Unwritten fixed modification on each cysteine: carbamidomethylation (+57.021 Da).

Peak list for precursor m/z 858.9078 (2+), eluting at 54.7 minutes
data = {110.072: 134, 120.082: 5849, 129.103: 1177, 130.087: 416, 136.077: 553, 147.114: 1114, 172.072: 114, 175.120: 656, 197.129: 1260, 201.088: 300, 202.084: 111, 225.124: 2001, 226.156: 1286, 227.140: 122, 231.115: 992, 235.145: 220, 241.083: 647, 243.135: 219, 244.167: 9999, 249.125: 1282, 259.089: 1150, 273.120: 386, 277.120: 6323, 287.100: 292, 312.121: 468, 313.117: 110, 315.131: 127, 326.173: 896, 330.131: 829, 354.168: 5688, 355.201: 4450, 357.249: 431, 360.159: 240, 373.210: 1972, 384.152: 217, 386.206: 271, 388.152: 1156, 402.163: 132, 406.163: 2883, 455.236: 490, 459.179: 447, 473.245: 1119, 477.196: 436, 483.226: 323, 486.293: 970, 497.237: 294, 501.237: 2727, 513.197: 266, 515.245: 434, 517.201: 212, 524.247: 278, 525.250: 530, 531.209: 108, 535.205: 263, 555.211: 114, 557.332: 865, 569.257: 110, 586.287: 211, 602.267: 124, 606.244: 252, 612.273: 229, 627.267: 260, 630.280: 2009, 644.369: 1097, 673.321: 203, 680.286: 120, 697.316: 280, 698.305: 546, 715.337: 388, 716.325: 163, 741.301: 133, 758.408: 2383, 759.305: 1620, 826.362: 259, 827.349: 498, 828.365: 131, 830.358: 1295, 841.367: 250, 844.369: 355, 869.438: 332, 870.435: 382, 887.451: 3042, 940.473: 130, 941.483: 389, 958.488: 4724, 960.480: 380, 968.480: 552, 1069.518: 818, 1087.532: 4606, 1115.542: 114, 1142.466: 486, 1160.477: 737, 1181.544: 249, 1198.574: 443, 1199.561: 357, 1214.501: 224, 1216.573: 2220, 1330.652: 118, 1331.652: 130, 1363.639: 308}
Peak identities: y1 +K at 147.114, y2 +P at 244.167, y3 +E at 373.210, y4 +L at 486.293, y5 +A at 557.332, y6 +S at 644.369, y7 +N at 758.408, y8 +E at 887.451, y9 +A at 958.488, y10 +E at 1087.532, y11 +E at 1216.573, y12 +F at 1363.639, b2 +[-17.0265]-QL at 225.124, b3 +E at 354.168, b4 +F at 501.237, b5 +E at 630.280, b7 +EA at 830.358, b10 +ENS at 1160.477, y1-H2O at 129.103, y1-NH3 at 130.087, y2-H2O at 226.156, y2-NH3 at 227.140, y3-H2O at 355.201, y8-H2O at 869.438, y9-H2O at 940.473, y10-H2O at 1069.518, y11-H2O at 1198.574, y12-H2O++ at 673.321, b4-H2O at 483.226, b5-H2O at 612.273, b10-H2O at 1142.466, b11-NH3 at 1214.501, a2 at 197.129, a3 at 326.173, a4 at 473.245, internal EA at 201.088, internal NS at 202.084, internal LE at 243.135, internal EF-CO at 249.125, internal NSA at 273.120, internal EF at 277.120, internal EEA-H2O at 312.121, internal AEN at 315.131, internal EEA at 330.131, internal NSAL at 386.206, internal EFE-H2O at 388.152, internal AENS at 402.163, internal EFE at 406.163, internal EFEE at 535.205, imm F at 120.082
Peptide call: [-17.0265]-QLEFEEAENSALEPK [99%]
PTMs: cyclisation to pyroglutamate on the N-terminus; Theoretical neutral mass: 1715.7890 Da; Precursor mass error: +7.0 ppm; Backbone bonds with an ion: 13 of 14; Protein: Disintegrin and metalloproteinase domain-containing protein 21 (ADAM21, Q9UKJ8); Organism: Homo sapiens; Neutral mass: 1715.801 Da; Order taken from the database: Q1-L2

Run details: Species of origin: Homo sapiens. Fragmentation was carried out by HCD.